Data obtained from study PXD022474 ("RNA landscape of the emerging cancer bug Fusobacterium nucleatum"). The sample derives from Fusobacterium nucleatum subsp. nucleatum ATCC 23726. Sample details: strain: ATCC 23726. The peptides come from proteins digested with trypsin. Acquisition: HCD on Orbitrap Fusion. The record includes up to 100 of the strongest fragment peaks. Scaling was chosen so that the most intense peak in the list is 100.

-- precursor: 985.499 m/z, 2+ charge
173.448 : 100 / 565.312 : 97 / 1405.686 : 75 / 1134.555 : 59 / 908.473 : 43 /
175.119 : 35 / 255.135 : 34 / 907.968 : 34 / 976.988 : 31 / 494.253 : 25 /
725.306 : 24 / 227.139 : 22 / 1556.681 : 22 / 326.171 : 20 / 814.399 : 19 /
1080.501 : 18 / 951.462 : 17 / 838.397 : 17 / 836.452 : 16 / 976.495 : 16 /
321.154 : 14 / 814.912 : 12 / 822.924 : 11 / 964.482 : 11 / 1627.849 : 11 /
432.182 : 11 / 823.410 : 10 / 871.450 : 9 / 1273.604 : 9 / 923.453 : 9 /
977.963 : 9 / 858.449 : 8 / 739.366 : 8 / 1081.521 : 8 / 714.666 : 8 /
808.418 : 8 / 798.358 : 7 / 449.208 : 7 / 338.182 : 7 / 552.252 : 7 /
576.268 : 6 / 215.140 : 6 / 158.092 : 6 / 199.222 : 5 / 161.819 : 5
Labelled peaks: 158.092 y(1)-NH3, 175.119 y(1), 227.139 a(2), 255.135 b(2), 321.154 y(2)-NH3, 326.171 b(3), 338.182 y(2), 449.208 y(3)-NH3, 494.253 b(5), 565.312 y(4), 814.399 y(14)-NH3^2+, 822.924 y(14)^2+, 836.452 b(7), 858.449 y(15)^2+, 907.968 y(16)^2+, 908.473 y(16)^2+ isotope, 923.453 y(8), 976.495 precursor-H2O^2+, 976.988 precursor-NH3^2+, 1134.555 y(10), 1405.686 b(13)
Candidate: (+26)-EVAPAWRPNGSVDVQYR, 90%
Modified residues: an acetaldehyde adduct on the N-terminus; Theoretical neutral mass: 1968.9806 Da; Backbone bonds with an ion: 9 of 16; Source protein: Major outer membrane protein (HMPREF0397_1003, D5RCR8)